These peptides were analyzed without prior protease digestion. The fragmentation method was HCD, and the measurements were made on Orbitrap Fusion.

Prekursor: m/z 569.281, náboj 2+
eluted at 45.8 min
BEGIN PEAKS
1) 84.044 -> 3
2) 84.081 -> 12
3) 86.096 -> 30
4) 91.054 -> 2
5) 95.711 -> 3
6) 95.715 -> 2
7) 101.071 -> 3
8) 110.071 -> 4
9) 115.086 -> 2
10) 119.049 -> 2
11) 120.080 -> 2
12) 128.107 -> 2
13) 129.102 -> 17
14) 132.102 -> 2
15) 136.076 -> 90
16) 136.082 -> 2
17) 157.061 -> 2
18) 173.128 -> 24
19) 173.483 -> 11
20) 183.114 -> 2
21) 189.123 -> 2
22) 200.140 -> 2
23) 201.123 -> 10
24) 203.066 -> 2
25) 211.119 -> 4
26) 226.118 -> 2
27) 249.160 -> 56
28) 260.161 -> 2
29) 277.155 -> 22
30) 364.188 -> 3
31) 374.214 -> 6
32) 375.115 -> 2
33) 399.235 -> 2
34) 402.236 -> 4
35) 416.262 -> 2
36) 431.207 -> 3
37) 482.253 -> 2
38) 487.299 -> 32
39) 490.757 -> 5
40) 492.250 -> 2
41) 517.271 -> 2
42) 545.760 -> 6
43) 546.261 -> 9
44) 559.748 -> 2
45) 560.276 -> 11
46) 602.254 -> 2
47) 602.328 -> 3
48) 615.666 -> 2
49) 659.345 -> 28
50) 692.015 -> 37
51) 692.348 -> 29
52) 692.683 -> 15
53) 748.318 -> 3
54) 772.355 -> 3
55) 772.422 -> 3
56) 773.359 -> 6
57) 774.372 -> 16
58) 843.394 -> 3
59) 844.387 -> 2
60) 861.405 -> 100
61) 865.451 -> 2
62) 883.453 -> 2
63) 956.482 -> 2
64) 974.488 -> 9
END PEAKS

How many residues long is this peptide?
The peptide is 11 residues long.

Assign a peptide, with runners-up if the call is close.
YLSDGDARAGL
Probability correct: 99%

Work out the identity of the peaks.
| m/z | ion |
|---|---|
| 861.405 | y9 |
| 136.076 | imm. Y |
| 249.160 | a2 |
| 487.299 | y5 |
| 86.096 | imm. L/I |
| 659.345 | y7 |
| 173.128 | int(LS-CO) |
| 277.155 | b2 |
| 774.372 | y8 |
| 560.276 | p-H2O²⁺ |
| 201.123 | int(LS) |
| 974.488 | y10 |
| 602.328 | y6 |
| 843.394 | y9-H2O |
| 364.188 | b3 |
| 431.207 | y9²⁺ |
| 375.115 | int(SDGD) |
| 416.262 | y4 |
| 132.102 | y1 |
| 203.066 | int(SD) |
| 399.235 | y4-NH3 |
| 189.123 | y2 |
| 844.387 | y9-NH3 |
| 260.161 | y3 |
| 183.114 | int(LS-H2O) |
| 956.482 | y10-H2O |

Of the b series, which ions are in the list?
b2 and b3.

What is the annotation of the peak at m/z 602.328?
Peak at m/z 602.328, assigned y6: the last 6 residues (DARAGL), charge 1+.

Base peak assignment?
The peak at m/z 861.405 is assigned to y9, which represents the last 9 residues (SDGDARAGL), charge 1+.